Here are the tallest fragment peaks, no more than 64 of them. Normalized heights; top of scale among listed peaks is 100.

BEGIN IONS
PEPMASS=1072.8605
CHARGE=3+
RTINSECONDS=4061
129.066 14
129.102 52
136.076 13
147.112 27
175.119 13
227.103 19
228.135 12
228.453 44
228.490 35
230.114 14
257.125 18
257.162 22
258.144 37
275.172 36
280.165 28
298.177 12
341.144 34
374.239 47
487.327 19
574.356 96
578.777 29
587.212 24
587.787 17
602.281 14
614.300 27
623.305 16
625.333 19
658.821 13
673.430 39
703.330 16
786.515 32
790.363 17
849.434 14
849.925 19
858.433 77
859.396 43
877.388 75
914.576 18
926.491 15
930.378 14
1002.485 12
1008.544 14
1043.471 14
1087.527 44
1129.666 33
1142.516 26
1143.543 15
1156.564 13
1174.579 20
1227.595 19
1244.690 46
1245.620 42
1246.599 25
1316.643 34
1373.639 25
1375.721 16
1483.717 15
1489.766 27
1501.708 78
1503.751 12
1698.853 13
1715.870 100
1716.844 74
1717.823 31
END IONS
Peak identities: [(129.066, "int(AG)"), (129.102, "y1-H2O"), (147.112, "y1"), (227.103, "int(PE)"), (228.135, "int(VQ)"), (230.114, "int(TQ)"), (257.125, "int(QQ)"), (257.162, "y2-H2O"), (258.144, "y2-NH3"), (275.172, "y2"), (280.165, "int(SPL-H2O)"), (298.177, "int(SPL)"), (341.144, "int(PEN)"), (374.239, "y3"), (487.327, "y4"), (574.356, "y5"), (578.777, "b11-H2O^2"), (587.212, "int(PENMD)"), (587.787, "b11^2"), (602.281, "b5"), (614.300, "b12-H2O^2"), (623.305, "b12^2"), (658.821, "b13^2"), (673.430, "y6"), (703.330, "b6"), (786.515, "y7"), (790.363, "b7"), (849.434, "y15-H2O^2"), (849.925, "y15-NH3^2"), (858.433, "y15^2"), (859.396, "b8-H2O"), (877.388, "b8"), (914.576, "y8"), (1087.527, "b10"), (1129.666, "y10"), (1156.564, "b11-H2O"), (1174.579, "b11"), (1227.595, "b12-H2O"), (1244.690, "y11"), (1245.620, "b12"), (1316.643, "b13"), (1373.639, "b14"), (1375.721, "y12"), (1483.717, "b15-H2O"), (1489.766, "y13"), (1501.708, "b15"), (1698.853, "y15-NH3"), (1715.870, "y15")]
Leading candidate: KTQEDTSSPLSAAGQPENMDSQQLVSLVQK
Estimated confidence: high, 99%
Runners-up: none
PTMs: none | Formula: C133H222N38O52S | Precursor error: -0.6 ppm | Share of listed intensity explained: 80% | Bond coverage: 22 of 29 | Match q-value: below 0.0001 | Protein: Transformation/transcription domain-associated protein (TRRAP, Q9Y4A5) | Position in protein: 3784-3813 | Taxon: Homo sapiens

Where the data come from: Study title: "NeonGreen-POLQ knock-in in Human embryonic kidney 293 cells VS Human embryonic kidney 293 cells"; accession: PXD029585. This sample is of Homo sapiens origin. Sample conditions: strain: HEK-293T; material: nuclear extract; extract: mNeonGreen-Trap immunoprecipitation. The proteins had been digested by trypsin. Data were collected with HCD fragmentation on Orbitrap Exploris 480.